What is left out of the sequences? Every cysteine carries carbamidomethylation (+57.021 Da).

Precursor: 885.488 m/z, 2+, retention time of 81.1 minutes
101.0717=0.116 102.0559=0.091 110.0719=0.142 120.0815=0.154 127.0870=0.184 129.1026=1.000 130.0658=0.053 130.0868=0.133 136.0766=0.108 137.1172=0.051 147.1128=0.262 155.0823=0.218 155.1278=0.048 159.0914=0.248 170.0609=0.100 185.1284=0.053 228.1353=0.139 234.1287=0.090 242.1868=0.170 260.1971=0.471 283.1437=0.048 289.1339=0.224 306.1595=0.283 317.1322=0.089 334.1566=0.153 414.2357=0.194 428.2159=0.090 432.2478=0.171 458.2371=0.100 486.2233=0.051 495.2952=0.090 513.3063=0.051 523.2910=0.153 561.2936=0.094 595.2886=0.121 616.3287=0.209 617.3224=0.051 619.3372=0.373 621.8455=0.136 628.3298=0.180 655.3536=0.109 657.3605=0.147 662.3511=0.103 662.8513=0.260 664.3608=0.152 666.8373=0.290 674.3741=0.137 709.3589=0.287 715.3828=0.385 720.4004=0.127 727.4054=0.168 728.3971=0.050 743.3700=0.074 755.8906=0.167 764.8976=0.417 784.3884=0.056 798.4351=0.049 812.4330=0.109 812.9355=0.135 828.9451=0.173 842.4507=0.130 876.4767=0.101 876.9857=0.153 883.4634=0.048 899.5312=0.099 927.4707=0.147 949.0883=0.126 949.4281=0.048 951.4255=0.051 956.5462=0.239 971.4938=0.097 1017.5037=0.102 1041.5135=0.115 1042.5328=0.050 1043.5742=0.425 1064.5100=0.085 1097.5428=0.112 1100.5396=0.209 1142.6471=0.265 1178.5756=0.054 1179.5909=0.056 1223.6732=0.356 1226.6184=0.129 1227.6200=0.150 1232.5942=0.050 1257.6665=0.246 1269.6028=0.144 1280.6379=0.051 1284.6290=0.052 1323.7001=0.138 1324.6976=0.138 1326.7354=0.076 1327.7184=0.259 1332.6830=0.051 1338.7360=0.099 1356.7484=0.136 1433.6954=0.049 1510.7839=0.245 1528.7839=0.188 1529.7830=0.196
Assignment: LKGDVDVSGPKLEGDIK
How sure: 0.99
Modifications: none | Chemical formula: C77H132N20O27 | Monoisotopic mass: 1768.9571 Da | Bond coverage: 13 of 16 | Stretches of unproven order: G3-D4, P10-K11, G14-D15
Assigned peaks: y1 +K at 147.1128, y2 +I at 260.1971, y4 +GD at 432.2478, y5 +E at 561.2936, y6 +L at 674.3741, y8 +PK at 899.5312, y9 +G at 956.5462, y10 +S at 1043.5742, y11 +V at 1142.6471, y12 +D at 1257.6665, y13 +V at 1356.7484, y15 +GD at 1528.7839, y15++ at 764.8976, y16++ +K at 828.9451, b2 +LK at 242.1868, b4 +GD at 414.2357, b5 +V at 513.3063, b6 +D at 628.3298, b7 +V at 727.4054, b13 at 1338.7360, b15 +GD at 1510.7839, b15++ at 755.8906, b16++ +I at 812.4330, y1-H2O at 129.1026, y1-NH3 at 130.0868, b5-H2O at 495.2952, precursor-H2O++ at 876.4767, precursor-NH3++ at 876.9857, E immonium at 102.0559, b16++ isotope at 812.9355, y15 isotope at 1529.7830

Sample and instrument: The sample was taken from Homo sapiens. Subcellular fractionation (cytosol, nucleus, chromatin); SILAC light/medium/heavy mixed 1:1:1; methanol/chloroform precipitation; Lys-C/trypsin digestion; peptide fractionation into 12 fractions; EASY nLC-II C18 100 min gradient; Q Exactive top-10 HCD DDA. Recorded for this sample: material: cultured cells; method: SILAC triplex (light, medium, heavy), Q Exactive HCD DDA; mixed cell types: embryonic stem cells, embryonic stem cell-derived MSC, bone marrow-derived MSC; extract: nuclear protein fraction; fraction: 2. Cleavage enzyme: trypsin. Fragmentation | HCD.